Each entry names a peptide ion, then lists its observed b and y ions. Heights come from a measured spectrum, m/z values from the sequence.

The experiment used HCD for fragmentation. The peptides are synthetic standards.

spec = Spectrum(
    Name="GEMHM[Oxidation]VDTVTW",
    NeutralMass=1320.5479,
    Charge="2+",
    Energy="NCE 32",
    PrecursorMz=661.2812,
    mz=[1117.465,1016.418,917.349,816.302,701.275,602.206,559.236,459.178,455.171,306.145,205.097,187.071],
    h=[6,14,26,17,22,27,7,7,13,100,94,4],
    label=["b10","b9","b8","b7","b6","b5","b10^2+","b8^2+","b4","y2","y1","b2"]
)

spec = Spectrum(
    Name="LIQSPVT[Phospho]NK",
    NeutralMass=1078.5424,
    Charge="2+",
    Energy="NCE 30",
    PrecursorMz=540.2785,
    mz=[966.466,853.382,725.323,638.387,638.291,541.238,483.736,442.266,442.170,427.194,355.234,319.649,261.156,227.175,147.113],
    h=[9,4,100,5,67,3,9,16,11,20,39,23,18,97,15],
    label=["y8","y7","y6","b6","y5","y4","y8^2+","b4","y3","y7^2+","b3","y5^2+","y2","b2","y1"]
)

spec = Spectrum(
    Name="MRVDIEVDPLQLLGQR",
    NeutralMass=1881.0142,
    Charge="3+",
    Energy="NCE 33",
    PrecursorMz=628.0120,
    mz=[1296.662,1168.603,1138.658,1055.519,1039.589,958.466,924.562,843.439,827.510,744.371,714.426,705.376,648.834,615.328,586.367,584.805,528.263,520.298,502.244,479.737,473.283,462.785,422.223,387.217,372.689,360.199,357.716,308.168,303.178,288.149,237.145,175.119],
    h=[4,13,2,4,8,100,39,19,16,68,94,3,4,24,75,2,14,2,23,11,70,31,3,2,6,74,1,1,6,3,2,15],
    label=["b11","b10","y10","b9","y9","b8","y8","b7","y7","b6","y6","b12^2+","b11^2+","b5","y5","b10^2+","b9^2+","y9^2+","b4","b8^2+","y4","y8^2+","b7^2+","b3","b6^2+","y3","y6^2+","b5^2+","y2","b2","y4^2+","y1"]
)

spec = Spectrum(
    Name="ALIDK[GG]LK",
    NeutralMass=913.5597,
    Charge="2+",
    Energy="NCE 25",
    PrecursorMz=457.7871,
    mz=[843.530,768.461,730.446,617.362,502.335,422.269,413.239,365.727,298.213,260.197,185.128,147.113],
    h=[3,2,100,50,9,8,1,21,4,4,37,3],
    label=["y6","b6","y5","y4","y3","y6^2+","b4","y5^2+","b3","y2","b2","y1"]
)

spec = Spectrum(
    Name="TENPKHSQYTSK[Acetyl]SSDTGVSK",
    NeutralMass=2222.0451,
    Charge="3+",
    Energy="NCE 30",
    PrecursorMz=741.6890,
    mz=[1301.622,1273.581,1186.549,1138.559,1085.501,1037.511,996.985,995.461,950.479,945.927,939.963,922.438,866.892,827.389,794.379,780.373,765.863,722.347,693.341,651.315,637.294,606.309,593.778,570.288,569.783,543.254,519.259,491.282,475.743,461.723,390.235,345.140,234.145,231.098,147.113],
    h=[12,9,4,34,10,57,20,4,28,4,34,12,13,4,3,100,7,14,31,9,4,13,17,4,3,15,10,30,12,18,13,18,36,55,9],
    label=["y12","b11","b10","y11","b9","y10","y18^2+","b18^2+","y9","b17^2+","y17^2+","b8","b15^2+","y15^2+","b7","y8","b13^2+","b12^2+","y7","y12^2+","b11^2+","y6","b10^2+","b5","y11^2+","b9^2+","y10^2+","y5","y9^2+","b8^2+","y4","b3","y2","b2","y1"]
)

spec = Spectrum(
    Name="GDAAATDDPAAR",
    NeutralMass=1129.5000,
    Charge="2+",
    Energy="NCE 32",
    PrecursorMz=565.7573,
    mz=[958.459,887.422,816.385,745.348,644.300,529.273,487.215,414.246,386.167,373.177,315.130,244.093,175.119,173.056],
    h=[3,17,70,66,24,21,1,100,8,2,21,61,5,8],
    label=["y10","y9","y8","y7","y6","y5","b6","y4","b5","y7^2+","b4","b3","y1","b2"]
)

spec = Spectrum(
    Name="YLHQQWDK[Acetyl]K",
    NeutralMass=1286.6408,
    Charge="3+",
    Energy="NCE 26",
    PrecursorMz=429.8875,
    mz=[874.442,746.383,670.331,618.325,562.796,542.272,506.254,432.245,414.214,335.669,317.218,309.666,277.155,271.640,147.113],
    h=[28,11,16,63,80,15,84,79,27,3,100,2,4,8,19],
    label=["y6","y5","b5","y4","y8^2+","b4","y7^2+","y3","b3","b5^2+","y2","y4^2+","b2","b4^2+","y1"]
)

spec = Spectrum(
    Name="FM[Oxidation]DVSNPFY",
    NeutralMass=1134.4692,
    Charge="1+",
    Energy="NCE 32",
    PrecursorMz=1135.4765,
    mz=[807.334,710.281,596.238,540.245,509.206,426.202,410.138,329.150,295.111,182.081],
    h=[1,6,7,6,24,51,100,20,44,2],
    label=["b7","b6","b5","y4","b4","y3","b3","y2","b2","y1"]
)

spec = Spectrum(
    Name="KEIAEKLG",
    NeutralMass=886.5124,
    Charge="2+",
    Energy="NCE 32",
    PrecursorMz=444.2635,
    mz=[759.425,699.404,630.382,571.309,517.298,446.261,442.266,406.747,371.229,317.218,258.145,189.123],
    h=[65,96,78,100,61,30,100,39,52,70,65,87],
    label=["y7","b6","y6","b5","y5","y4","b4","b7^2+","b3","y3","b2","y2"]
)

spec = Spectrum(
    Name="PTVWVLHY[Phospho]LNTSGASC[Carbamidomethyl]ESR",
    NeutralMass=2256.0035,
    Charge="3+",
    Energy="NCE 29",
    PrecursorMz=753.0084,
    mz=[1303.624,1189.581,1080.483,1068.438,1029.959,980.425,954.395,887.385,853.347,837.851,781.309,766.315,709.293,702.839,652.315,638.256,595.294,583.324,551.224,538.752,417.237,298.176,262.151,199.108],
    h=[10,25,32,33,54,67,49,11,84,20,10,100,28,21,35,46,8,7,7,65,10,19,8,47],
    label=["b10","b9","y18^2+","y10","y17^2+","y16^2+","y9","y15^2+","y8","y14^2+","y13^2+","y7","y6","b11^2+","b10^2+","y5","b9^2+","b5","y4","b8^2+","b7^2+","b3","y2","b2"]
)

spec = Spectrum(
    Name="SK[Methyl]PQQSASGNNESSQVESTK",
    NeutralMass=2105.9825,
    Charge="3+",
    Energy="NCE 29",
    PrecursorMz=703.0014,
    mz=[1242.571,1113.528,1108.512,999.485,994.469,939.427,885.442,865.426,828.421,778.394,741.389,691.362,670.352,621.789,583.320,563.304,557.268,500.246,464.235,455.261,335.680,335.193,248.160,230.150,147.113],
    h=[3,9,9,22,24,10,11,100,14,43,20,25,4,30,10,25,18,10,29,4,3,26,9,33,8],
    label=["b12","b11","y10","b10","y9","y18^2+","b9","y8","b8","y7","b7","y6","b6","b12^2+","b5","y5","b11^2+","b10^2+","y4","b4","b6^2+","y3","y2","b2","y1"]
)

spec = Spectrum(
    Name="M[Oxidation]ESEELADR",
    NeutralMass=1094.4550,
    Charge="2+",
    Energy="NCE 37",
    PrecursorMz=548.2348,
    mz=[948.427,819.384,732.352,622.202,603.310,493.160,474.267,364.117,361.183,290.146,277.085,175.119],
    h=[17,100,40,1,43,1,45,6,38,13,24,57],
    label=["y8","y7","y6","b5","y5","b4","y4","b3","y3","y2","b2","y1"]
)